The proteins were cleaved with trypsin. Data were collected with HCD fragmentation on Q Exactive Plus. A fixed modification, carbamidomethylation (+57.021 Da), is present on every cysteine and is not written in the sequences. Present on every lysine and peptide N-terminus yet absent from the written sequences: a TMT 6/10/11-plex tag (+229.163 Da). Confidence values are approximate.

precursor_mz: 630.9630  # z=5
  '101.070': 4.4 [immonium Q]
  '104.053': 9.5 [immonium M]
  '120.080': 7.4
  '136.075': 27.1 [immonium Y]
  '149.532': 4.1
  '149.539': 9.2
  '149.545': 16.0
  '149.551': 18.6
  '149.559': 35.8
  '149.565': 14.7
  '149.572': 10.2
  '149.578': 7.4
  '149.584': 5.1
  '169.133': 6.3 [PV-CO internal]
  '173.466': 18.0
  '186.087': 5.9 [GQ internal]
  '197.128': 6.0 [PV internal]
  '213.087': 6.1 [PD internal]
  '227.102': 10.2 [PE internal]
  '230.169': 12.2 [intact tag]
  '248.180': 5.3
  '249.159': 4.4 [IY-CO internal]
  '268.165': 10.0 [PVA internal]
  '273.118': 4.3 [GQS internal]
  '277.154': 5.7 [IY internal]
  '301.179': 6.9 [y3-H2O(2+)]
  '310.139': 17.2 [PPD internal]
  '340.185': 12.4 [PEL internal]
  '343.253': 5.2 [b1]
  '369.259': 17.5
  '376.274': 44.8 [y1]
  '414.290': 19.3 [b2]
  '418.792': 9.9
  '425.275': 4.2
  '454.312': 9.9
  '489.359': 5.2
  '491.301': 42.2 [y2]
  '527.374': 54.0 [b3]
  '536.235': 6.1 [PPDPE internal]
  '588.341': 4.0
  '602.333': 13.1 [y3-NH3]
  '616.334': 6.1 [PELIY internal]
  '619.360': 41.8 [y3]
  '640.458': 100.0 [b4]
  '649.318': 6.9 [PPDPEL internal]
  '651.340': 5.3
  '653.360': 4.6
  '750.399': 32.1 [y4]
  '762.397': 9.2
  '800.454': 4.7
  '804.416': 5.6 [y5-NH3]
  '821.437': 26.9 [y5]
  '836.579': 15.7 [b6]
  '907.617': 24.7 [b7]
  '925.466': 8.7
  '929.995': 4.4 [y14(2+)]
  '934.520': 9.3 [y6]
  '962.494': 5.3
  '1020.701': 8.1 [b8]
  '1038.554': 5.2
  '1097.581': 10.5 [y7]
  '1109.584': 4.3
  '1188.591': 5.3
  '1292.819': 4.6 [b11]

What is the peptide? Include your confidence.
#1 IALLPVALGQSPPDPELIYLAMQDK (very strong)

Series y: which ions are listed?
y1, y2, y3, y4, y5, y6, y7 and y14.

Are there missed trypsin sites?
Missed cleavages: none.

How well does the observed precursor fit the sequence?
Calculated m/z 630.9636 implies an error of -0.9 ppm.

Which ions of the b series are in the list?
b1, b2, b3, b4, b6, b7, b8 and b11.